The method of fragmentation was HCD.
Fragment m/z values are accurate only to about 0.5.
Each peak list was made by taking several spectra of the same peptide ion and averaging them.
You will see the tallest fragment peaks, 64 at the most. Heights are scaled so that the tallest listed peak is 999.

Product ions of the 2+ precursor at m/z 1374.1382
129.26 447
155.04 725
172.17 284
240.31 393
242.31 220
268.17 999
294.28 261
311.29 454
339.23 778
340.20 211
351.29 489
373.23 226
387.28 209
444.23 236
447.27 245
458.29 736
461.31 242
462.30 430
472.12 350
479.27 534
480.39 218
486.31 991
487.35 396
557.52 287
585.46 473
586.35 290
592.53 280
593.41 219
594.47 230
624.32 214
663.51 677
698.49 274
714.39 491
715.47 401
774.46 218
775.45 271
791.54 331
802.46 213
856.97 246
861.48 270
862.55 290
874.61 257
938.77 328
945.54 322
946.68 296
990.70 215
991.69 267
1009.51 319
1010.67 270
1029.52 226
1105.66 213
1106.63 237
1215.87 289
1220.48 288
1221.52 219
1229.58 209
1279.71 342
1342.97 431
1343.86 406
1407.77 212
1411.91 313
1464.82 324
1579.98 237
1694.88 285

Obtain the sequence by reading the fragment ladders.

The neutral mass of the precursor (m/z 1374.1382, 2+) is 2746.262 Da.

y ladder as read from the C-terminus, with water plus a proton (19.018) as the base:
y2 294.28: +275.26 = a mass that would fit F + K/Q, or K/Q + M(+15.99)
y3 351.29: +57.01 = G
y4 479.27: +127.98 = K/Q
y5 592.53: +113.26 = L/I
y6 663.51: +70.98 = A
y7 791.54: +128.03 = K/Q
y8 938.77: +147.23 = tentatively F, or M(+15.99)
y9 1009.51: +70.74 = A
y(n) 1342.97: +333.46 = a mass that would fit F + W, or M(+15.99) + W
Delta mass, final y ion to intact peptide (MH+): 1404.30 = a gap, left open

b ladder from the N-terminus, baseline proton = 1.007:
b2 155.04: +154.03 = a mass that would fit G + P
b3 268.17: +113.13 = L/I
b4 339.23: +71.06 = A
b5 486.31: +147.08 = F
b6 585.46: +99.15 = V
b7 714.39: +128.93 = E
b8 861.48: +147.09 = F
b9 990.70: +129.22 = E
b10 1105.66: +114.96 = D
b11 1220.48: +114.82 = D

Between the cleavages of b 1220.48 and y 1342.97, by the precursor mass: 184.83 = a mass that would fit A + N, or G + K/Q

What the steps support is <gap 154.03>LAFVEFEDD<gap 184.83><gap 333.46>A<gap 147.23>(K/Q)AL(K/Q)G<gap 275.26>; they leave the rest open. L = Leu or Ile.

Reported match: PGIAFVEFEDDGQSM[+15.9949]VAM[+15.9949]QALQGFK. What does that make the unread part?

PG accounts for the 154.03 gap (calc. 154.074).
GQ accounts for the 184.83 gap (calc. 185.080).
SM[+15.9949]V accounts for the 333.46 gap (calc. 333.136).
M[+15.9949] accounts for the 147.23 gap (calc. 147.035).
FK accounts for the 275.26 gap (calc. 275.163).
The peptide's calculated mass is 2746.262 Da.

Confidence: 99%
Fragment ions:
y1-H2O+: 129.26
b2+: 155.04
a3+: 240.31
b3+: 268.17
y2+: 294.28
a4+: 311.29
b4+: 339.23
y3+: 351.29
a5+: 458.29
y4-H2O+: 461.31
y4+: 479.27
y4+ iso1: 480.39
b5+: 486.31
b5+ iso1: 487.35
a6+: 557.52
b6+: 585.46
y5+: 592.53
y6+: 663.51
b7+: 714.39
y7-NH3+: 774.46
y7+: 791.54
b8+: 861.48
y8+: 938.77
b9+: 990.70
y9+: 1009.51
b10+: 1105.66
b11+: 1220.48
b11+ iso1: 1221.52
y12+: 1342.97
y12+ iso1: 1343.86